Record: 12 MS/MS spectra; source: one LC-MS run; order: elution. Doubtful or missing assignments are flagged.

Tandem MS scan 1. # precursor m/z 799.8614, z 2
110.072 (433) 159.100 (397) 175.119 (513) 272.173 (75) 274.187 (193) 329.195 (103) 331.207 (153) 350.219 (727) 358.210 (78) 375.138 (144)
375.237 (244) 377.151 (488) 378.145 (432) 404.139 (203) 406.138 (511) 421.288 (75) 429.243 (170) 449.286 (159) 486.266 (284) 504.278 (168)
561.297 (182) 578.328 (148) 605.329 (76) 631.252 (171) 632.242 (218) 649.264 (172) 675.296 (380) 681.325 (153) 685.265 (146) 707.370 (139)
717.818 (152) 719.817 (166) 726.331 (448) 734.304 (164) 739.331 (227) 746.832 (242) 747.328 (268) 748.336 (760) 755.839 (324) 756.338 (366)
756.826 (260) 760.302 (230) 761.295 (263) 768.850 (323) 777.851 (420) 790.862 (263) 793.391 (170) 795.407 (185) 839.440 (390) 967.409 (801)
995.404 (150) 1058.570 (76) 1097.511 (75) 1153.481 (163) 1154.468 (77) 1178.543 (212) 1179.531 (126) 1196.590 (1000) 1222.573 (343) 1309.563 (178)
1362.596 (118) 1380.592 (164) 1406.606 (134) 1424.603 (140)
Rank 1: LVHVEEPHTETVR, carrying an iron(III) ion in place of three protons (+52.911 Da) at an undetermined site
Conf.: 90%
Also possible: n/a
Protein match: Alpha-2-macroglobulin (A2M, P01023)
Identified fragments: y1 = 175.119; y2 = 274.187; y3 = 375.237; y4 = 504.278; y5 = 605.329; y7 = 839.440; b3 = 350.219; b4 = 449.286; b12 = 1424.603; y3-NH3 = 358.210; y4-H2O = 486.266; y11-NH3(2+) = 685.265; b12-H2O = 1406.606; parent-H2O(2+) = 790.862; H immonium = 110.072

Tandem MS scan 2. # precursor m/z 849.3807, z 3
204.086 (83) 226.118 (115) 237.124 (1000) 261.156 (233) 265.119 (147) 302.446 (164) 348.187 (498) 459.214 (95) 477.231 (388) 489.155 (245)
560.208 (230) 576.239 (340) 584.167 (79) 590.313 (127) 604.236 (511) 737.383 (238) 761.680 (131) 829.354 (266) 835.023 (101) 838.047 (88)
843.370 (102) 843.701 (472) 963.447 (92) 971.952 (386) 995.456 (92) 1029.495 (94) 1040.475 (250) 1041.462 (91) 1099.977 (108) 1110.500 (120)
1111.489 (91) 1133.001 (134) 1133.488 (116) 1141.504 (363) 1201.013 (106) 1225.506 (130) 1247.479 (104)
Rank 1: TYSDHPEKVNKDDEEFIESNK, carrying a sodium ion in place of a proton (+21.982 Da) at an undetermined site
Conf.: 90%
Also possible: n/a
Protein match: Ceruloplasmin (CP, P00450)
Identified fragments: y2 = 261.156; y3 = 348.187; y4 = 477.231; y5 = 590.313; y6 = 737.383; y8 = 995.456; y9 = 1110.500; y10 = 1225.506; y16(2+) = 971.952; y17(2+) = 1040.475; y19(2+) = 1141.504; b2 = 265.119; b5 = 604.236; b18(2+) = 1099.977; y4-H2O = 459.214; y16-NH3(2+) = 963.447; y19-NH3(2+) = 1133.001; a2 = 237.124; a5 = 576.239; parent-H2O(3+) = 843.370; parent-NH3(3+) = 843.701

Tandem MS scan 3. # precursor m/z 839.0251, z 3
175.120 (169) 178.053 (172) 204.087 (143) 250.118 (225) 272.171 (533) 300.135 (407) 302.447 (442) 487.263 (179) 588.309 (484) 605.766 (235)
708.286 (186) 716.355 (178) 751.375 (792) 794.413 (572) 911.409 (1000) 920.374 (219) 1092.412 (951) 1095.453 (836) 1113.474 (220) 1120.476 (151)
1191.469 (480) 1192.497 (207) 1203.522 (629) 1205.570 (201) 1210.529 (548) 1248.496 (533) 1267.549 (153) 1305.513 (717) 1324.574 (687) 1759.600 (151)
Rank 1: NYC[+57.0215]RNPDGDVGGPW[+15.9949]C[+57.0215]YTTNPR
Conf.: 75%
Also possible: n/a
Identified fragments: y1 = 175.120; y2 = 272.171; y4 = 487.263; y5 = 588.309; y6 = 751.375; y7 = 911.409; y8 = 1113.474; y9 = 1210.529; y9(2+) = 605.766; y10 = 1267.549; y11 = 1324.574; b5 = 708.286; b7 = 920.374; b9 = 1092.412; b10 = 1191.469; b11 = 1248.496; b12 = 1305.513; y8-H2O = 1095.453; y9-H2O = 1192.497; a2 = 250.118; internal PW[+15.9949] = 300.135

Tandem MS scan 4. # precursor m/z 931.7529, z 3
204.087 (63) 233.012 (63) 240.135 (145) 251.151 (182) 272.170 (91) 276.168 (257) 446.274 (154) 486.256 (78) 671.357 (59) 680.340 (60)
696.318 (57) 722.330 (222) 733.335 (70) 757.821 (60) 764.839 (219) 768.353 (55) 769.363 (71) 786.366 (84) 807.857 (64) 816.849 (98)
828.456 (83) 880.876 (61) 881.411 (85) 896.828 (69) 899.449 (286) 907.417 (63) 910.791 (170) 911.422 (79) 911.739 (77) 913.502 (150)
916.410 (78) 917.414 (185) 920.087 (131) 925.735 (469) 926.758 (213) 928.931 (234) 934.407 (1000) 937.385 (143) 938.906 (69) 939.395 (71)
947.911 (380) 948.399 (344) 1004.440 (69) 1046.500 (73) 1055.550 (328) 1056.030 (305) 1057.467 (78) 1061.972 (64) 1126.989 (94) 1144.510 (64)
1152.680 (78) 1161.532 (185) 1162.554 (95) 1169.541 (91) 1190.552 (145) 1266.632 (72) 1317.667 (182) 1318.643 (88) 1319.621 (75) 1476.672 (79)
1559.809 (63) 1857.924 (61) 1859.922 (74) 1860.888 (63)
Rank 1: EGVQKEDIPPADLSDQVPDTESETR plus a potassium ion in place of a proton (+37.956 Da), site not determined
Conf.: 40%
Also possible: n/a
Identified fragments: y2 = 276.168; y6 = 722.330; y8 = 934.407; y10 = 1161.532; y13 = 1476.672; y17(2+) = 947.911; y18(2+) = 1004.440; y19(2+) = 1061.972; y21(2+) = 1190.552; b7 = 786.366; b8 = 899.449; b15(2+) = 816.849; b16(2+) = 880.876; y8-H2O = 916.410; y10-NH3 = 1144.510; y17-H2O(2+) = 938.906; y17-NH3(2+) = 939.395; b7-H2O = 768.353; b15-H2O(2+) = 807.857; parent-H2O(3+) = 925.735; internal KEDI = 486.256

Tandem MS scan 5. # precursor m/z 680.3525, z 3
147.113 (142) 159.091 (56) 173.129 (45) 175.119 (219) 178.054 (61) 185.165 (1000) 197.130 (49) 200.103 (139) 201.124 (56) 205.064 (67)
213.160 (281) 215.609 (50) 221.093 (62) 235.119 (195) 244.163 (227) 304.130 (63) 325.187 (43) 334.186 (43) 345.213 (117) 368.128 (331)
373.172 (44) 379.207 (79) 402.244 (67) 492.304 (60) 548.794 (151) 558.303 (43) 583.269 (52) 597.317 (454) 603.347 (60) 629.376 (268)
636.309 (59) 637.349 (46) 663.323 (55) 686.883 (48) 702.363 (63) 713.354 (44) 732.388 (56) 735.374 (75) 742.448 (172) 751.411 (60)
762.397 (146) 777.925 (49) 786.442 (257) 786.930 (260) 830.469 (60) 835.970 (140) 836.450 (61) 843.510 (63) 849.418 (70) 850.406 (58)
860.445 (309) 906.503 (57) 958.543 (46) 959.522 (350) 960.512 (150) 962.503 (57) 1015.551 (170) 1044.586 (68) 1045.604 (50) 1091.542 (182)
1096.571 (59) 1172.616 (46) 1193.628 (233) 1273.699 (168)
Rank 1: YGM[+15.9949]VAQVTQTLKLEDTPK as its M+1 isotope
Conf.: 45%
Also possible: YGM[+15.9949]VAQ[+0.9840]VTQTLKLEDTPK, probability 45%
Protein match: Apolipoprotein B-100 (APOB, P04114)
Identified fragments for the leading candidate: y1 = 147.113; y2 = 244.163; y3 = 345.213; y6 = 702.363; y7 = 830.469; y9 = 1044.586; y11 = 1273.699; y11(2+) = 637.349; y12(2+) = 686.883; y14(2+) = 786.442; y15(2+) = 835.970; b2 = 221.093; b3 = 368.128; y14-NH3(2+) = 777.925; b3-CH4SO = 304.130

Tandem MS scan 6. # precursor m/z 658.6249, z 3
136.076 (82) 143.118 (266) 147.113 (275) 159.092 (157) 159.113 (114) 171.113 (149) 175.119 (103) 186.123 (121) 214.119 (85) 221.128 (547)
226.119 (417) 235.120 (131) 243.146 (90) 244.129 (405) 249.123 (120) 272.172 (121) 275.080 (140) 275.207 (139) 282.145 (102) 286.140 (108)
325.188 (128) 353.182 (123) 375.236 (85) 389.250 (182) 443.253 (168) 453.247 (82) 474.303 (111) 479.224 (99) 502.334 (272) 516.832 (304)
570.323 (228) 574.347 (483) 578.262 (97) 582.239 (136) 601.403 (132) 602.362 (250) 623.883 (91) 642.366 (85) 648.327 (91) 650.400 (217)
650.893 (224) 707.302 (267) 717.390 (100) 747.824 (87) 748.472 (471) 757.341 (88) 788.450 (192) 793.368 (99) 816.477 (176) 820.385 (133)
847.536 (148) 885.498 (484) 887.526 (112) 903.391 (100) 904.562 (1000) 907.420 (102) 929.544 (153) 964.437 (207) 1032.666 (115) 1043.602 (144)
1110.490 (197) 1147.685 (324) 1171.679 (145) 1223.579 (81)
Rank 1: TFNVEC[+57.0215]LTTDHYTGGMK
Conf.: 50%
Also possible: n/a
Identified fragments: y1 = 147.113; y7 = 793.368; y10 = 1110.490; y11 = 1223.579; b2 = 249.123; y13-H2O(2+) = 747.824; a2 = 221.128; Y immonium = 136.076

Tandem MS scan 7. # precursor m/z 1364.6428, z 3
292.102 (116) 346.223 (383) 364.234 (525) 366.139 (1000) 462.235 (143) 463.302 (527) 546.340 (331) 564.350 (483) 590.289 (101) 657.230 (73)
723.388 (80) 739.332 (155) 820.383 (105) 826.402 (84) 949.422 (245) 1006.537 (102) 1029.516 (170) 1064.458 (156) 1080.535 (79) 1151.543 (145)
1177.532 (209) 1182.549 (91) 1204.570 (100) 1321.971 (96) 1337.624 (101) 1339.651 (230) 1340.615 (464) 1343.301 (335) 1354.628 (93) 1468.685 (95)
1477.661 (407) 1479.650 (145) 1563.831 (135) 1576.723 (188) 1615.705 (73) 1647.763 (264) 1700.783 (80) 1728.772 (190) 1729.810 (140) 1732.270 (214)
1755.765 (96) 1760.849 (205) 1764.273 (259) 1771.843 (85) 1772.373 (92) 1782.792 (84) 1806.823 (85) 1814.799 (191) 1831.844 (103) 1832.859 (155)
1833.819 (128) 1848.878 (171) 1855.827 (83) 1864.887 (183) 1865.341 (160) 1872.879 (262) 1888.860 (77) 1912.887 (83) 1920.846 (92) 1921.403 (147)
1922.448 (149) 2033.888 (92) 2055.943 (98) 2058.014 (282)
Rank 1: MATEPPSPLRVEAPGPPEM[+15.9949]RTSPAIES[+79.9663]TPEGTPQPAGGR
Conf.: 15%
Also possible: MATEPPSPLRVEAP[+15.9949]GPPEMRTSPAIES[+79.9663]TPEGTPQPAGGR, probability 10%; M[+15.9949]ATEPPSPLRVEAPGPPEMRTSPAIES[+79.9663]TPEGTPQPAGGR, probability 5%
Identified fragments for the leading candidate: y15 = 1576.723; y16 = 1647.763; y18 = 1831.844; b10 = 1080.535; y18-NH3 = 1814.799; y23-H3PO4(2+) = 1182.549; y18 M+1 = 1832.859

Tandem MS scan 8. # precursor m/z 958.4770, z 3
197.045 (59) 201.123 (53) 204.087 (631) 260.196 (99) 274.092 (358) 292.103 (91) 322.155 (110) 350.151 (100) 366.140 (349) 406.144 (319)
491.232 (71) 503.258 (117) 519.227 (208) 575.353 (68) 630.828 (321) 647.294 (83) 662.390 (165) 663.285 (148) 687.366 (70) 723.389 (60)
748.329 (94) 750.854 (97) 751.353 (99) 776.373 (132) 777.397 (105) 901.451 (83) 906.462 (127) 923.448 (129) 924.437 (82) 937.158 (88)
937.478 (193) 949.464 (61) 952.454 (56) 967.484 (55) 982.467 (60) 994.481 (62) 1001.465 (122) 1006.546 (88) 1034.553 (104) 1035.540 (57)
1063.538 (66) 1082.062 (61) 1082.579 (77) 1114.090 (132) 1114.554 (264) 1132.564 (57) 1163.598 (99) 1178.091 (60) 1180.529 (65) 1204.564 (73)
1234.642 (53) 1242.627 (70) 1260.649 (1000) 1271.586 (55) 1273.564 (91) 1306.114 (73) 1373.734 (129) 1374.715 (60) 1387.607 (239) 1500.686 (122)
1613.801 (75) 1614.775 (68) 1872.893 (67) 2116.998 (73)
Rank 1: C[+39.9949]VYLQTSM[+15.9949]KYNILPEKEDSPFALK
Conf.: 70%
Also possible: n/a
Identified fragments: y2 = 260.196; y5 = 575.353; y6 = 662.390; y8 = 906.462; y9 = 1034.553; y10 = 1163.598; y11 = 1260.649; y11(2+) = 630.828; y12 = 1373.734; y12(2+) = 687.366; y18(2+) = 1063.538; y19(2+) = 1114.090; y20(2+) = 1178.091; y21(2+) = 1234.642; b3 = 406.144; b4 = 519.227; b5 = 647.294; b6 = 748.329; b10 = 1273.564; b11 = 1387.607; b12 = 1500.686; b12(2+) = 750.854; b13 = 1613.801; y11-H2O = 1242.627; a4 = 491.232; b12(2+) M+1 = 751.353

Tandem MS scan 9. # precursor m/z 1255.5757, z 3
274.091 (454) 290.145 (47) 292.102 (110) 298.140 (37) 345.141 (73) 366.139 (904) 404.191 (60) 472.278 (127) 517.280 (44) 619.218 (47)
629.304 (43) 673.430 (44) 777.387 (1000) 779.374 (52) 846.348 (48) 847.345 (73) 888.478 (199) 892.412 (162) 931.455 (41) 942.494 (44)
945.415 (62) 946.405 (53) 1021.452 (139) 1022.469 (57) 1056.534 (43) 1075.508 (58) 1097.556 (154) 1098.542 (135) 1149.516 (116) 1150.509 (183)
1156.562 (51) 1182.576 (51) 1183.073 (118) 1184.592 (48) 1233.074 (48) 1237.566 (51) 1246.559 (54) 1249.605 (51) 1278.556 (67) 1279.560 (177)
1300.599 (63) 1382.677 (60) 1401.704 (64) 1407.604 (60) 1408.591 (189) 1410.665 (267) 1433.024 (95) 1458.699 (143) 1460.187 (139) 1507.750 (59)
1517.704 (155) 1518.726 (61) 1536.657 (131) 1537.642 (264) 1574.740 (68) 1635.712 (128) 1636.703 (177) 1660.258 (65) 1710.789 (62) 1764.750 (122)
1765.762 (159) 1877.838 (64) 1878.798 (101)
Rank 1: SQETGDLDVGGLQETDKIIEVEEEQ[+0.9840]EDPYLNDR
Conf.: 35%
Also possible: SQETGDLDVGGLQ[+0.9840]ETDKIIEVEEEQEDPYLNDR, probability 30%
Identified fragments for the leading candidate: y2 = 290.145; y3 = 404.191; y4 = 517.280; y6 = 777.387; y7 = 892.412; y8 = 1021.452; y9 = 1150.509; y10 = 1279.560; y11 = 1408.591; y12 = 1537.642; y13 = 1636.703; y14 = 1765.762; y15 = 1878.798; y20(2+) = 1233.074; y24(2+) = 1410.665; y25(2+) = 1460.187; y26(2+) = 1517.704; y29(2+) = 1660.258; y30(2+) = 1710.789; b3 = 345.141; b8 = 846.348; b9 = 945.415; b13 = 1300.599

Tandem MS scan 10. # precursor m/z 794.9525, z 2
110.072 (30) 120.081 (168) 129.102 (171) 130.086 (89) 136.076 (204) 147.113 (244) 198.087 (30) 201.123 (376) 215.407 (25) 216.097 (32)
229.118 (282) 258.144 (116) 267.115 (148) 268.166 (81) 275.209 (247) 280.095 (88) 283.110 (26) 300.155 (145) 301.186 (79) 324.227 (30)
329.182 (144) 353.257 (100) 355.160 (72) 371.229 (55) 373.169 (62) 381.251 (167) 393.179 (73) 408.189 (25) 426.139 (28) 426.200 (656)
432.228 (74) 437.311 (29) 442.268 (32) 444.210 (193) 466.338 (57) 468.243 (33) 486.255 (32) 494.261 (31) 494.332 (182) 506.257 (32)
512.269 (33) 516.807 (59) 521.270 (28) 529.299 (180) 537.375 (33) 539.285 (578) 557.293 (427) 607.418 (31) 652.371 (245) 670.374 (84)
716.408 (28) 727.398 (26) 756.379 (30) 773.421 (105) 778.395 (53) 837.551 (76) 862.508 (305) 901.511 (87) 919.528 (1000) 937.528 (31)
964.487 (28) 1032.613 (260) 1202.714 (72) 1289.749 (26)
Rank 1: DIASGLIGPLIIC[+47.9847]KK
Conf.: 90%
Also possible: n/a
Molecular formula: C70H125N17O22S
Monoisotopic mass: 1587.8906 Da
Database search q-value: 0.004
Protein match: Ceruloplasmin (CP, P00450)
Identified fragments: y1 = 147.113; y2 = 275.209; y3 = 426.200; y4 = 539.285; y5 = 652.371; y7 = 862.508; y8 = 919.528; y9 = 1032.613; y9(2+) = 516.807; y11 = 1202.714; y12 = 1289.749; b2 = 229.118; b3 = 300.155; b5 = 444.210; b6 = 557.293; b7 = 670.374; b8 = 727.398; b10 = 937.528; y1-H2O = 129.102; y1-NH3 = 130.086; y3-H2O = 408.189; a2 = 201.123; a6 = 529.299; internal ASG-H2O = 198.087; internal ASG = 216.097; internal SGL = 258.144; internal IGP = 268.166; internal C[+47.9847]K = 280.095; internal PLI = 324.227; internal IASG = 329.182; internal SGLI = 371.229; internal LIGP = 381.251; internal IC[+47.9847]K = 393.179; internal PLII = 437.311

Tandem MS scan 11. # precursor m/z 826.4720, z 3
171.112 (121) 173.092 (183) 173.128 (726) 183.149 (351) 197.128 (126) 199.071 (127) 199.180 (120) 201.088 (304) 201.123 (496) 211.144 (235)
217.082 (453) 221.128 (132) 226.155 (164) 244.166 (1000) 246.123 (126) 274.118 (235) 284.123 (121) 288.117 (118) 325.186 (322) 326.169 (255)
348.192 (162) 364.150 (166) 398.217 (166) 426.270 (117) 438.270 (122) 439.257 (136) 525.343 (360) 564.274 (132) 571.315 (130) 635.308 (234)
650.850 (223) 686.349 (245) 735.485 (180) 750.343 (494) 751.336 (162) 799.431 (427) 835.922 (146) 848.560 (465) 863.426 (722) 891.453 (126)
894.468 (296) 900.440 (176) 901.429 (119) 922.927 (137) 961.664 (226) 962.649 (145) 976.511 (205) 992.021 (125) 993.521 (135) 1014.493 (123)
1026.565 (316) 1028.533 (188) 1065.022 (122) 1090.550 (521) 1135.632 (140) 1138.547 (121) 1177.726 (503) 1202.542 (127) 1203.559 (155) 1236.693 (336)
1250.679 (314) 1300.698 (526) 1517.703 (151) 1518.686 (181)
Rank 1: SPIKVPLLLSEPINIIDALEM[+15.9949]R
Conf.: 98%
Also possible: n/a
Molecular formula: C112H193N27O33S
Monoisotopic mass: 2476.3975 Da
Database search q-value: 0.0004
Protein match: Apolipoprotein B-100 (APOB, P04114)
Identified fragments: y4 = 564.274; y5 = 635.308; y6 = 750.343; y7 = 863.426; y8 = 976.511; y9 = 1090.550; y11 = 1300.698; y11(2+) = 650.850; y18(2+) = 1026.565; b4 = 426.270; b5 = 525.343; b7 = 735.485; b8 = 848.560; b11 = 1177.726; y5-CH4SO = 571.315; y6-CH4SO = 686.349; y7-CH4SO = 799.431; y11-CH4SO = 1236.693; internal PIN = 325.186; internal PINI = 438.270

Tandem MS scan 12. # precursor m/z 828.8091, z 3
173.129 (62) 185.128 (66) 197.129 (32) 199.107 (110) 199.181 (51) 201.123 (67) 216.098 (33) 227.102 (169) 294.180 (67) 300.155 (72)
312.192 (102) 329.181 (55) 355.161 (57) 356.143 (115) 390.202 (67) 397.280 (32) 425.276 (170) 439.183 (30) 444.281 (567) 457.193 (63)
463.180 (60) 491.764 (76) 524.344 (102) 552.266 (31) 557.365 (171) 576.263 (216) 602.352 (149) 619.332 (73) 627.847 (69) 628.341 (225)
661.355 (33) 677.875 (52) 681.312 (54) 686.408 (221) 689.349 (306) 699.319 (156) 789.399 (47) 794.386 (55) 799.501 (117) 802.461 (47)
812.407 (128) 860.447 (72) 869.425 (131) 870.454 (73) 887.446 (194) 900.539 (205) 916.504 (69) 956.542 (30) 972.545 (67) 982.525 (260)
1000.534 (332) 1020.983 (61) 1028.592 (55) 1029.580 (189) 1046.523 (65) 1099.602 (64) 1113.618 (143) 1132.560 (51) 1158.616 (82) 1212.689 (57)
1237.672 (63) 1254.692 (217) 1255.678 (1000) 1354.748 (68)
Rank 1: no reliable match

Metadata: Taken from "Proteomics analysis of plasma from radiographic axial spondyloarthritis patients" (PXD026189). Biological source: Homo sapiens. Recorded for this sample: material: depleted plasma; time: baseline; treatment: none (pre-treatment); clinical group: axial spondyloarthritis, responder. Cleaved with trypsin. Spectrometer: Q Exactive HF.